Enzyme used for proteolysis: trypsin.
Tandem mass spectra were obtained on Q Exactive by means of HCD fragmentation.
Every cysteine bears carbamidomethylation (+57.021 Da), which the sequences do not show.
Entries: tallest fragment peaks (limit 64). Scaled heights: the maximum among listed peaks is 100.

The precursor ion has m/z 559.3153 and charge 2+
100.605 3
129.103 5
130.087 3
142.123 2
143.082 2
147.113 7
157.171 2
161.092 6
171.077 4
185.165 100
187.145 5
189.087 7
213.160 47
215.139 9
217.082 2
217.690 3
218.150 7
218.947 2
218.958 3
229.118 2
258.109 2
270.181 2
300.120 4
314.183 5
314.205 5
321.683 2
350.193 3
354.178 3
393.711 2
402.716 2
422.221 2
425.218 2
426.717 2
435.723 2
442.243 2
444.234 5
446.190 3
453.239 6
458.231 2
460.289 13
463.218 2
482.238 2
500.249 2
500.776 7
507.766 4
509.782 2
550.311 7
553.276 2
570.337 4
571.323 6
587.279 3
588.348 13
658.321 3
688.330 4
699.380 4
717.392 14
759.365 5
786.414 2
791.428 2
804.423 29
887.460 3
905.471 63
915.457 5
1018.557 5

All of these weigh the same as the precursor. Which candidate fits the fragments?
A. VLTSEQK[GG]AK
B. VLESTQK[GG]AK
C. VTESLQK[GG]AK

VLTSEQK[GG]AK, listed as A.

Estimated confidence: very strong
Fragment assignments:
m/z 185.165: a2
m/z 905.471: y7
m/z 213.160: b2
m/z 804.423: y6
m/z 717.392: y5
m/z 460.289: y3
m/z 588.348: y4
m/z 215.139: LT internal
m/z 218.150: y2
m/z 147.113: y1
m/z 189.087: TS internal
m/z 500.776: y8-H2O++
m/z 550.311: prec-H2O++
m/z 571.323: y4-NH3
m/z 161.092: TS-CO internal
m/z 453.239: y7++
m/z 187.145: LT-CO internal
m/z 314.205: b3
m/z 1018.557: y8
m/z 444.234: y7-H2O++
m/z 129.103: y1-H2O
m/z 314.183: K[GG]A internal
m/z 570.337: y4-H2O
m/z 171.077: TS-H2O internal
m/z 699.380: y5-H2O
m/z 446.190: TSEQ internal
m/z 887.460: y7-H2O
m/z 350.193: y5-H2O++
m/z 130.087: y1-NH3
m/z 587.279: SEQK[GG] internal
m/z 442.243: QK[GG]A internal
m/z 402.716: y6++
m/z 393.711: y6-H2O++
m/z 217.082: SE internal
m/z 500.249: EQK[GG] internal
m/z 509.782: y8++
m/z 258.109: EQ internal
m/z 482.238: EQK[GG]-H2O internal
m/z 786.414: y6-H2O